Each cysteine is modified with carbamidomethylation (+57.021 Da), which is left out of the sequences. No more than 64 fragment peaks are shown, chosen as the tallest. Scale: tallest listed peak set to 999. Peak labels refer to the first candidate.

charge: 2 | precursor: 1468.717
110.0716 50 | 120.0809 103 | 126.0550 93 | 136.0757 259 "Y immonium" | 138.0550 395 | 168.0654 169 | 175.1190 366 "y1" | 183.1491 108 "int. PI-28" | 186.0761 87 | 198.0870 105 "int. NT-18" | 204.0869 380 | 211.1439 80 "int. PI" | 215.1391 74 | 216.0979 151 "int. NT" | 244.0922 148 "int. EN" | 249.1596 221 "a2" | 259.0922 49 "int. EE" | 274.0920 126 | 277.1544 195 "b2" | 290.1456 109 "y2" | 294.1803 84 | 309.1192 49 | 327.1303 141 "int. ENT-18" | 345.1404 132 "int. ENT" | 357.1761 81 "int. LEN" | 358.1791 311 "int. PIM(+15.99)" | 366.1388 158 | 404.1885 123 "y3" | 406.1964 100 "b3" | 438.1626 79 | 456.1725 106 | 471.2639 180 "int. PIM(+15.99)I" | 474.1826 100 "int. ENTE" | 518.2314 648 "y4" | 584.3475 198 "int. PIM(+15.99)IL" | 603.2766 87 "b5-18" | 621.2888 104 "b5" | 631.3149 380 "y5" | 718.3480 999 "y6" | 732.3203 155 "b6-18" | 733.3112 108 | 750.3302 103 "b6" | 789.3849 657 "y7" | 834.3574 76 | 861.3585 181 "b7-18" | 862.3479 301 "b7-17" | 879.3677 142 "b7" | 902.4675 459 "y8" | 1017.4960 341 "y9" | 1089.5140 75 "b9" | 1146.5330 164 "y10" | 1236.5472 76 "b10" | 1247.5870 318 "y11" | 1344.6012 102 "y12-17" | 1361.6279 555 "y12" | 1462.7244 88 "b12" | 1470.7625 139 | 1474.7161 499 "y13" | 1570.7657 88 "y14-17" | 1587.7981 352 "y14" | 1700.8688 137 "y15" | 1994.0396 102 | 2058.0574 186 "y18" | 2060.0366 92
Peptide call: YLENTEEPIM(+15.99)ILLNTEDLASLNNDR, 99%
PTMs: oxidation on M10
Monoisotopic mass: 2935.4121 Da
Matched intensity: 81%
Cleavages seen: 21 of 24
Organism: Homo sapiens
Order taken from the database: Y1-L2, N4-T5, P8-I9

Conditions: Organism: Homo sapiens. Conditions of this sample: strain: SH-SY5Y; material: cells; genotype: tetracycline-inducible TrkA expression, induced; treatment: NGF, unstimulated control (SILAC mix); method: Q Exactive, triple SILAC labelling; extract: whole proteome, fractionated; silac time points: 0, 24, 48 h; fraction: F2. Cleavage enzyme: trypsin. The method of fragmentation was HCD.